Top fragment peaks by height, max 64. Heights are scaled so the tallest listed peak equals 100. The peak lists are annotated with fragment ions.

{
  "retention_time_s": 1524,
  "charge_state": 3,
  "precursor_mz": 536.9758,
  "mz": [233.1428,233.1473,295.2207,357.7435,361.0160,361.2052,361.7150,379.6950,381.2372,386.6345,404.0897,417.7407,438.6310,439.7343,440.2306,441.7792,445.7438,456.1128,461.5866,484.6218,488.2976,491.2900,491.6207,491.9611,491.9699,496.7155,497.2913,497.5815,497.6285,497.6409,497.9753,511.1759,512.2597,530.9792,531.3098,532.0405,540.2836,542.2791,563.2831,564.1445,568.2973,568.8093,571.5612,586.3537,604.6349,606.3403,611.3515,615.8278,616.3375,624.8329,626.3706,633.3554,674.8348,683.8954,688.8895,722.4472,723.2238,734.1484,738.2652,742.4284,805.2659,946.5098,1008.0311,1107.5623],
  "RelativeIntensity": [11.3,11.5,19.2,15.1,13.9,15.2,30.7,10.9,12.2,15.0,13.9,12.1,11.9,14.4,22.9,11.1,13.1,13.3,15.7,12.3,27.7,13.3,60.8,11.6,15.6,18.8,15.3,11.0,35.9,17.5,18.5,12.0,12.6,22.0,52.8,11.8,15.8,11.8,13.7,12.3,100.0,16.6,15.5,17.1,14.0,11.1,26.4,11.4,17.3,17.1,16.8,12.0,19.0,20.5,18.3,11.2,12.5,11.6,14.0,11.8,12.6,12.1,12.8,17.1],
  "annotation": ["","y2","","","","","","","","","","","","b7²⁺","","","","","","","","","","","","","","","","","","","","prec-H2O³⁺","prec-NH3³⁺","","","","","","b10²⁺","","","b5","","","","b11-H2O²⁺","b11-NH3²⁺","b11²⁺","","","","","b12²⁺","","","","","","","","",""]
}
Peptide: RPFKGYEGSLIKLT 90%
Mods: none; Molecular formula: C75H121N19O20; Calculated mass: 1607.9035 Da; Precursor mass error: +1.3 ppm; Share of listed intensity explained: 24%; Backbone bonds with an ion: 5 of 13; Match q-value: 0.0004; Order not shown by the fragments: R1-G5, Y6-E7, G8-L10, L13-T14

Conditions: The sample was taken from Mus musculus. Sample conditions: material: liver; extract: endogenous peptide extract. The peptides under study were measured in the absence of a protease digestion step. Instrument: timsTOF HT.